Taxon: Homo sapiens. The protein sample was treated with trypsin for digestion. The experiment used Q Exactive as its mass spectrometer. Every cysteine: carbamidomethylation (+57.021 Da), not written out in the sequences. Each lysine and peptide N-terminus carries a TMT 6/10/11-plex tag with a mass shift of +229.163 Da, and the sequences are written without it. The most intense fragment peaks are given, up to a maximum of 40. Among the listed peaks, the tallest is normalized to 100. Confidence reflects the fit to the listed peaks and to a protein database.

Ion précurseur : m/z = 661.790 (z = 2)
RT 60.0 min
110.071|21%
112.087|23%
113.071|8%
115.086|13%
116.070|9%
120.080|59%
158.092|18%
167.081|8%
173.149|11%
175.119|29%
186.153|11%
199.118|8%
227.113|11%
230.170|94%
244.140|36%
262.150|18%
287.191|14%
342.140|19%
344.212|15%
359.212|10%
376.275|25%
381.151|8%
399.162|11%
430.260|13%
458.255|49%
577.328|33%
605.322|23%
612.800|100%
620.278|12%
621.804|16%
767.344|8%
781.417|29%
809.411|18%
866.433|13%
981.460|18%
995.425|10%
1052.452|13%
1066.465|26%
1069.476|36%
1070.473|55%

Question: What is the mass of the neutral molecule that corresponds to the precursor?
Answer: The expression (m/z − 1.00728) × 2 evaluates to 1321.565 Da.

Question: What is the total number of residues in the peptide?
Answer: 10 residues in total.

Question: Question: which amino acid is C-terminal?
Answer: Arginine, i.e. R.

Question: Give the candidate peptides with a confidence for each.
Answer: GGNFGFGDS[Phospho]R (prob. 0.99)

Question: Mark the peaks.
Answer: 175.119 is y1 | 287.191 is b1 | 344.212 is b2 | 458.255 is b3 | 605.322 is b4 | 809.411 is b6 | 866.433 is b7 | 981.460 is b8 | 158.092 is y1-NH3 | 244.140 is y2-H3PO4 | 620.278 is y6-H3PO4 | 767.344 is y7-H3PO4 | 430.260 is a3 | 577.328 is a4 | 781.417 is a6 | 612.800 is p-H3PO4^2+ | 112.087 is R-NH3 immonium | 120.080 is F immonium | 230.170 is whole tag

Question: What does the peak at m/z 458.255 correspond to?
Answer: The peak at m/z 458.255 comes from b3, that is, the first 3 residues (GGN), charge 1+.

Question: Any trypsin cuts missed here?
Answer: No, none.

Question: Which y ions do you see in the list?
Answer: y1.

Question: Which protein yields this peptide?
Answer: Heterogeneous nuclear ribonucleoproteins A2/B1 (HNRNPA2B1, P22626), residues 204 to 213.